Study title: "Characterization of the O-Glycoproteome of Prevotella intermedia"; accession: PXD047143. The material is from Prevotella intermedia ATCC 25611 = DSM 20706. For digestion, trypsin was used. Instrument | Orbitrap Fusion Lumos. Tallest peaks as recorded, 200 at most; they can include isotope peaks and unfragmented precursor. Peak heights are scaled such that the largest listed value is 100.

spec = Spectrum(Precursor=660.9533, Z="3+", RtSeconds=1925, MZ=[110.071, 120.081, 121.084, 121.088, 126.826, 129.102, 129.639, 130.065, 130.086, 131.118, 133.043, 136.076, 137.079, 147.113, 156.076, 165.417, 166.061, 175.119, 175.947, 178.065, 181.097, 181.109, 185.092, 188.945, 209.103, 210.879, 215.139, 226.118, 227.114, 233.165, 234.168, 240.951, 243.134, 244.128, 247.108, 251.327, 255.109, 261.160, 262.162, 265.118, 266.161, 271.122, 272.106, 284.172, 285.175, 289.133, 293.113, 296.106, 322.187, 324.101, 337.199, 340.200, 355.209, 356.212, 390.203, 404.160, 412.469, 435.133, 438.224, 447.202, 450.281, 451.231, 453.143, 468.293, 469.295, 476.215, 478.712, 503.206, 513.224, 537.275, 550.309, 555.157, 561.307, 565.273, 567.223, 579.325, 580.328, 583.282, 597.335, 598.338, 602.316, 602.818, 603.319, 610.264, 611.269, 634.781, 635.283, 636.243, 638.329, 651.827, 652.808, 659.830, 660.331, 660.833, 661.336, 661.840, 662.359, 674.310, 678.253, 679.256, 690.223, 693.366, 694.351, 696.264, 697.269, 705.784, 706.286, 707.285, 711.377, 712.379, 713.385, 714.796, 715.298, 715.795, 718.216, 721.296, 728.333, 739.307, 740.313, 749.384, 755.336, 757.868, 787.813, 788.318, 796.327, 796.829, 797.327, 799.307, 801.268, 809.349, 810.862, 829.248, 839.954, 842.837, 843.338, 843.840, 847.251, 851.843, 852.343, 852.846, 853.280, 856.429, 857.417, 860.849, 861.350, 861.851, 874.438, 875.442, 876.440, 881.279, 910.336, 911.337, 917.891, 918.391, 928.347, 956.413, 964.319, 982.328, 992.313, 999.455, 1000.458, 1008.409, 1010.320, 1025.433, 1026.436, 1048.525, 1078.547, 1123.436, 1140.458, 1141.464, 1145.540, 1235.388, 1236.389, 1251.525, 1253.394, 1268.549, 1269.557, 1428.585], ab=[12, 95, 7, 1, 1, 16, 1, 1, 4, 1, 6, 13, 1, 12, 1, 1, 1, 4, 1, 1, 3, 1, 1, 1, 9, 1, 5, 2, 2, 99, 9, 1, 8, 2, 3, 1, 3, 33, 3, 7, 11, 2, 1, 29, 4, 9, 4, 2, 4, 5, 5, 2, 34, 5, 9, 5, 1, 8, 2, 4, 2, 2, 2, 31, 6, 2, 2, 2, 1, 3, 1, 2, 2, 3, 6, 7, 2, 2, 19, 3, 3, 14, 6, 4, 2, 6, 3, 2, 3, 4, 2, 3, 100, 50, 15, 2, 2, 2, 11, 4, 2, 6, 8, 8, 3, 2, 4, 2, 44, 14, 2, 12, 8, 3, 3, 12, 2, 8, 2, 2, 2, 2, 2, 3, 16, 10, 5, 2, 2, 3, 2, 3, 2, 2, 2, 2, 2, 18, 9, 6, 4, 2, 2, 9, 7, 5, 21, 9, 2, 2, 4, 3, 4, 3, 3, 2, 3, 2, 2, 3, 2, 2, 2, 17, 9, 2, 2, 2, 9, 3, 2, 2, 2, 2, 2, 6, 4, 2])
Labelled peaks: y1 +K (147.113) | y2 +H (284.172) | y3 +A (355.209) | y4 +L (468.293) | y5 +E (597.335) | y6 +N (711.377) | y7 +Y (874.438) | y8 +C[+47.9847] (1025.433) | y8++ (513.224) | y9 +D (1140.458) | y10 +K (1268.549) | y10++ (634.781) | y11 +C[+57.0215] (1428.585) | y11++ (714.796) | y12++ +Y (796.327) | y13++ +E (860.849) | b2 +FL (261.160) | b3 +E (390.203) | b7 (956.413) | b7++ (478.712) | y1-H2O (129.102) | y1-NH3 (130.086) | y2-H2O (266.161) | y3-H2O (337.199) | y4-H2O (450.281) | y5-H2O (579.325) | y6-H2O (693.366) | y6-NH3 (694.351) | y7-H2O (856.429) | y7-NH3 (857.417) | y8-NH3 (1008.409) | y9-NH3 (1123.436) | y10-NH3 (1251.525) | y11-H2O++ (705.784) | y11-NH3++ (706.286) | y12-NH3++ (787.813) | y13-H2O++ (851.843) | a2 (233.165) | int AH-CO (181.109) | int AH (209.103) | int LE-CO (215.139) | int LE (243.134) | int KD (244.128) | int EY-CO (265.118) | int C[+57.0215]K (289.133) | int EY (293.113) | int YC[+57.0215]-CO (296.106) | int LAH (322.187) | int YC[+57.0215] (324.101) | int C[+57.0215]KD (404.160) | int EYC[+57.0215]-H2O (435.133) | int ELAH (451.231) | int EYC[+57.0215] (453.143) | int YC[+57.0215]KD (567.223) | imm H (110.071) | imm F (120.081) | imm C(cam) (133.043) | imm Y (136.076) | imm F M+1 (121.084) | imm Y M+1 (137.079) | a2 M+1 (234.168) | b2 M+1 (262.162) | y2 M+1 (285.175) | y3 M+1 (356.212) | y4 M+1 (469.295) | y5-H2O M+1 (580.328) | y5 M+1 (598.338) | y10++ M+1 (635.283) | y6 M+1 (712.379) | y6 M+2 (713.385) | y11++ M+1 (715.298) | y11++ M+2 (715.795) | y12-NH3++ M+1 (788.318) | y12++ M+1 (796.829) | y12++ M+2 (797.327) | y13-H2O++ M+1 (852.343) | y13-H2O++ M+2 (852.846) | y13++ M+1 (861.350) | y13++ M+2 (861.851) | y7 M+1 (875.442) | y7 M+2 (876.440) | y8 M+1 (1026.436) | y9 M+1 (1141.464) | y10 M+1 (1269.557)
First choice: FLEYC[+57.0215]KDC[+47.9847]YNELAHK (90%)
Modified residues: carbamidomethylation on C5 and trioxidation on C8; Formula: C86H125N21O29S2; Precursor mass error: -0.6 ppm; Share of listed intensity explained: 68%; Backbone bonds with an ion: 13 of 14; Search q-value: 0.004; Species: Prevotella intermedia; Observed mass: 1979.838 Da; Residues whose order the peaks leave open: F1-L2